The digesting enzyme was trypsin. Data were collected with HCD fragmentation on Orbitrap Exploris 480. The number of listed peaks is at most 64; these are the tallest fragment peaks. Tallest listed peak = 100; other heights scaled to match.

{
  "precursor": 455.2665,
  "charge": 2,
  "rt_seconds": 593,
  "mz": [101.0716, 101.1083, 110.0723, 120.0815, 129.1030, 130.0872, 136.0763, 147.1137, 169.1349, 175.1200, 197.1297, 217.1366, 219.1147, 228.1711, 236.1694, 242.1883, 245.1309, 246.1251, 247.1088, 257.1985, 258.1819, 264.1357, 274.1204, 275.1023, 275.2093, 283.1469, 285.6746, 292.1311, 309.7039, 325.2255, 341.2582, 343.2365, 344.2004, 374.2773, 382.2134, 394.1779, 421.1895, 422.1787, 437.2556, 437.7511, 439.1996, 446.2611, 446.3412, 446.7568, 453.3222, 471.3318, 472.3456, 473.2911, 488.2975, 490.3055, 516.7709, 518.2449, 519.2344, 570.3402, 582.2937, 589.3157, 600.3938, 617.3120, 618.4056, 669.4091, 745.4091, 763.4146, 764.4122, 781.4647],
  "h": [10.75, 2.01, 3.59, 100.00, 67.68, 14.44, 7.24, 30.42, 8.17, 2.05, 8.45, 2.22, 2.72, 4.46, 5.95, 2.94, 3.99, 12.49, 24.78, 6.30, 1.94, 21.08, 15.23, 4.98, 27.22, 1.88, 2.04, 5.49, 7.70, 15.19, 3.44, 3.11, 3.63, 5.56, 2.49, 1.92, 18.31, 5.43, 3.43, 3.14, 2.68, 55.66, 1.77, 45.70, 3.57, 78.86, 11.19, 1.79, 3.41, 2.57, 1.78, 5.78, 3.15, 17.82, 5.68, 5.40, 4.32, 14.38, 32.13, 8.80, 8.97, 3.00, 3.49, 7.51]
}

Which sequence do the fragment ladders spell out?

With a charge of 2+, the precursor at m/z 455.2665 amounts to 908.518 Da as a neutral molecule.

The y-ion series, read from the C-terminus, with a start of 19.018 (water plus a proton):
y1 147.1137: +128.0959 = K
y2 275.2093: +128.0956 = K
y3 374.2773: +99.0680 = V
y4 471.3318: +97.0545 = P
y5 618.4056: +147.0738 = F
y6 781.4647: +163.0591 = Y
MH+ exceeds the last y ion by 128.06, corresponding to Q

Start at 1.007 (a proton) and follow the b series from the N-terminus:
b2 292.1311: +291.1238 = a gap that could be Q + Y
b3 439.1996: +147.0685 = F
b(n) 763.4146: +324.2150 = a stretch that the mass alone does not identify
Remaining mass between the last b ion and MH+ - H2O: 128.10 = K

The peptide assignment is QYFPVKK, for which the calculated mass is 908.512 Da.

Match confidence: almost certain
What each peak is: 147.1137 = y1 +K | 275.2093 = y2 +K | 374.2773 = y3 +V | 471.3318 = y4 +P | 236.1694 = y4^2+ | 618.4056 = y5 +F | 309.7039 = y5^2+ | 781.4647 = y6 +Y | 292.1311 = b2 +QY | 439.1996 = b3 +F | 763.4146 = b6 +PVK | 382.2134 = b6^2+ | 129.1030 = y1-H2O | 130.0872 = y1-NH3 | 257.1985 = y2-H2O | 258.1819 = y2-NH3 | 453.3222 = y4-H2O | 274.1204 = b2-H2O | 275.1023 = b2-NH3 | 421.1895 = b3-H2O | 518.2449 = b4-H2O | 617.3120 = b5-H2O | 745.4091 = b6-H2O | 101.0716 = a1 | 264.1357 = a2 | 446.2611 = p-H2O^2+ | 446.7568 = p-NH3^2+ | 169.1349 = PV-CO internal | 197.1297 = PV internal | 217.1366 = FP-CO internal | 228.1711 = VK internal | 245.1309 = FP internal | 325.2255 = PVK internal | 344.2004 = FPV internal | 101.1083 = immonium K | 120.0815 = immonium F | 136.0763 = immonium Y